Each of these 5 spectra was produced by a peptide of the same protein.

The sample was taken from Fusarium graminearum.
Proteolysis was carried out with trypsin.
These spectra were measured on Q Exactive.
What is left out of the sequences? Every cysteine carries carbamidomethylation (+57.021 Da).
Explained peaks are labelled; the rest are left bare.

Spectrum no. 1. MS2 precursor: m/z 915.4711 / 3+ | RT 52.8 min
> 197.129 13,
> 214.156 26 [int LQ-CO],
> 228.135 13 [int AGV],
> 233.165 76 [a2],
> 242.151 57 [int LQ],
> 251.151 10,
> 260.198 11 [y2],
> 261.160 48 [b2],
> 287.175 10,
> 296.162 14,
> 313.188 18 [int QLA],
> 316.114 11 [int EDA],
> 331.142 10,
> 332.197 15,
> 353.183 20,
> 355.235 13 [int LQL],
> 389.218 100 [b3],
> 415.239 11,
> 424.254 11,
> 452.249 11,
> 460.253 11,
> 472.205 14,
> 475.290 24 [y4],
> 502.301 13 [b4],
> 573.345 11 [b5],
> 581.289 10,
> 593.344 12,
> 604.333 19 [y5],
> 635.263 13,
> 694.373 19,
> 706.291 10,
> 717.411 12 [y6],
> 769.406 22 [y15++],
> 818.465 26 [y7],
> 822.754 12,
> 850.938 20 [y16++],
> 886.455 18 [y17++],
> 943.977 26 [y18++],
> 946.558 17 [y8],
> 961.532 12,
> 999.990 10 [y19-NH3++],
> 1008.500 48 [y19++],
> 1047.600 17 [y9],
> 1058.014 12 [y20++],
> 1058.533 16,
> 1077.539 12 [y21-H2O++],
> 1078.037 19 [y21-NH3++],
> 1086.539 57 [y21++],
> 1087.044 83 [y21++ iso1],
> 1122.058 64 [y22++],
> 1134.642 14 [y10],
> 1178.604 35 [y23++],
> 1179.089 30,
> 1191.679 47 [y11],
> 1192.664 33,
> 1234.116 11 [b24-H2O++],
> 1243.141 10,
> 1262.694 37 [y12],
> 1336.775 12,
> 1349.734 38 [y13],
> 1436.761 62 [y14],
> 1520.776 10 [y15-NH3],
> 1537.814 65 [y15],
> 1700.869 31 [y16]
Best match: FLQLAGVEDAYTSSAGSTKTLENTLK
Confidence in the match: 0.99

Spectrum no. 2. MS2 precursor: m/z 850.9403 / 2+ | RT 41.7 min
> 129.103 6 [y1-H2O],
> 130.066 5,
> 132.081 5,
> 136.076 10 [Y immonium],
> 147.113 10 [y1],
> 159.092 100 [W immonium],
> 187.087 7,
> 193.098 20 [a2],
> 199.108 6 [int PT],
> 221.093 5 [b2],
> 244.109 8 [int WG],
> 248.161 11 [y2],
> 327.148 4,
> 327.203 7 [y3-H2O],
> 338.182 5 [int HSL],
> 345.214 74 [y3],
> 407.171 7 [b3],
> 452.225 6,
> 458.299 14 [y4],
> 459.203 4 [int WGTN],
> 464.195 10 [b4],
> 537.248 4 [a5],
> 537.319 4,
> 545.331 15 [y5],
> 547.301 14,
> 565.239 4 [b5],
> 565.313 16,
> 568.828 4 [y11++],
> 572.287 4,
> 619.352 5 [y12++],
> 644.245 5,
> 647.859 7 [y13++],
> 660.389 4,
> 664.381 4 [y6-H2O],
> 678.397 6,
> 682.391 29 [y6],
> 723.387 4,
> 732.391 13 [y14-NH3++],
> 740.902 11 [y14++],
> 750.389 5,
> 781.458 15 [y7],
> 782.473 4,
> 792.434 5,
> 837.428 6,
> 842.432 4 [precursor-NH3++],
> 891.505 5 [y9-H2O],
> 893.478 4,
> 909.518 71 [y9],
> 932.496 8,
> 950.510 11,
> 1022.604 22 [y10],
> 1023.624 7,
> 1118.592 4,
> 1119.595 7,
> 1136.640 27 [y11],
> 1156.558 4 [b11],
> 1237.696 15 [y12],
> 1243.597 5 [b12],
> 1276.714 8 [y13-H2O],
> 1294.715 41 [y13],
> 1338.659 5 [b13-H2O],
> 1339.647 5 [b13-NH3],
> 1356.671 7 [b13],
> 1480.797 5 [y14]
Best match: GYWGTNLGAVHSLPTK
Confidence in the match: 0.99

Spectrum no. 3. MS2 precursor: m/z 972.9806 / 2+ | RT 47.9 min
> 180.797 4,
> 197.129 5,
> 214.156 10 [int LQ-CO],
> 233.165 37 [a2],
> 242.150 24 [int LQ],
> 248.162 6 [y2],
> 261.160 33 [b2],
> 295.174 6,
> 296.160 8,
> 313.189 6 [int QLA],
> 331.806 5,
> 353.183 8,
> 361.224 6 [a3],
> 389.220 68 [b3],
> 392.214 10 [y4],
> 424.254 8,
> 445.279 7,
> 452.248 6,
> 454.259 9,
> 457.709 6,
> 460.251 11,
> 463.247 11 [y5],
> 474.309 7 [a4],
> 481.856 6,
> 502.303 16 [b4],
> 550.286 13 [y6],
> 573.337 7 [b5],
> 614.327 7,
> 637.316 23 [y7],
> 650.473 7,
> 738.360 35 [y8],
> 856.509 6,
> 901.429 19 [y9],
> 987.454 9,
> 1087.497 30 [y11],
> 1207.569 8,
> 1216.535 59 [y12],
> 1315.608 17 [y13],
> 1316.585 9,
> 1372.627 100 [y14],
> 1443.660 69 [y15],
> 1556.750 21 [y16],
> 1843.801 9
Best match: FLQLAGVEDAYTSSAGSTK
Confidence in the match: 0.99

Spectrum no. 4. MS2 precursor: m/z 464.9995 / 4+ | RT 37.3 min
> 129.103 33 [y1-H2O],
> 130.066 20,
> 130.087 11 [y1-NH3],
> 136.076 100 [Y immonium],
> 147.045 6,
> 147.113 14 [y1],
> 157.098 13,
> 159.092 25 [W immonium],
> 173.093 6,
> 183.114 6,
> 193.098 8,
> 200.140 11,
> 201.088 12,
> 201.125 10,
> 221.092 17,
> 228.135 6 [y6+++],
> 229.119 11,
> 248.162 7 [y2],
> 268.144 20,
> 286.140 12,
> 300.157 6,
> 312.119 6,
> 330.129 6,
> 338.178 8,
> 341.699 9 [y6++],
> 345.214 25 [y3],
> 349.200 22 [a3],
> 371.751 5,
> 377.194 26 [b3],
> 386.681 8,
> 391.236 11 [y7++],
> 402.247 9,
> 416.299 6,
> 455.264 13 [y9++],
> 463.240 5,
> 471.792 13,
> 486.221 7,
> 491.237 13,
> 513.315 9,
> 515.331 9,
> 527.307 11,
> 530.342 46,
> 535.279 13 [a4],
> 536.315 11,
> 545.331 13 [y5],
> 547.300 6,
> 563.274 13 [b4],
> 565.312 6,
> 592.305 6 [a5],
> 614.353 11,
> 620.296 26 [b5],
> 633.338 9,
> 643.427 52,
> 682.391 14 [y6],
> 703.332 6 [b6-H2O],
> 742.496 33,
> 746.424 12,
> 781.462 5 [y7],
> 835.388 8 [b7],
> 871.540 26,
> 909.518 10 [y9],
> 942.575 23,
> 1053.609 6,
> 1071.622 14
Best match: RGYWGTNLGAVHSLPTK
Confidence in the match: 0.99

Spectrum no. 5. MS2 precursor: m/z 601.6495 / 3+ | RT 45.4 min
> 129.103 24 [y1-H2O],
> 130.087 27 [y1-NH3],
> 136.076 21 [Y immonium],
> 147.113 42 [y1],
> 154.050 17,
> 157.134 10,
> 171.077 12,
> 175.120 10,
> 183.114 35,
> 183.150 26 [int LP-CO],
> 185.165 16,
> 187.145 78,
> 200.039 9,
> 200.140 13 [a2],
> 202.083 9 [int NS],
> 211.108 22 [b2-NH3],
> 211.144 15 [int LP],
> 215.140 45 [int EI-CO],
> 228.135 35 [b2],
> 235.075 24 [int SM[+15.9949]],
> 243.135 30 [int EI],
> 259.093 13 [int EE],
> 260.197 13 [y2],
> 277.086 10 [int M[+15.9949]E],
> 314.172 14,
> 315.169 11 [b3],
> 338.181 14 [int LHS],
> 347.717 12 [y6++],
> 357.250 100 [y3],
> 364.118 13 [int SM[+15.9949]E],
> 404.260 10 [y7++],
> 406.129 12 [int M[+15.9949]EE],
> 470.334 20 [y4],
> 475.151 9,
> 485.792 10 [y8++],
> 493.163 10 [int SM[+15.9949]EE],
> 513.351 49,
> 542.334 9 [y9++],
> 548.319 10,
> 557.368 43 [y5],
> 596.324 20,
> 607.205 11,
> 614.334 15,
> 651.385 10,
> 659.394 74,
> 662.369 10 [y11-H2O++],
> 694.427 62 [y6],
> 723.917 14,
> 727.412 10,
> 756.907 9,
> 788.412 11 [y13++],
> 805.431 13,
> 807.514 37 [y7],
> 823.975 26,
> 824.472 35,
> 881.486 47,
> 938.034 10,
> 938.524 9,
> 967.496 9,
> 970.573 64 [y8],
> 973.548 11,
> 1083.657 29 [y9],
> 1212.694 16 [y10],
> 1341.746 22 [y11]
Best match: INSM[+15.9949]EEIYLHSLPIK
Confidence in the match: 0.99

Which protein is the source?
Small ribosomal subunit protein uS5 (FUG_LOCUS289739, A0A2H3FY04, Gibberella zeae).

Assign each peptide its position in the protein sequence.
INSMEEIYLHSLPIK (54-68), RGYWGTNLGAVHSLPTK (145-161), GYWGTNLGAVHSLPTK (146-161), FLQLAGVEDAYTSSAGSTK (191-209), FLQLAGVEDAYTSSAGSTKTLENTLK (191-216).

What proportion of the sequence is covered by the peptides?
58 of 257 residues covered (23%).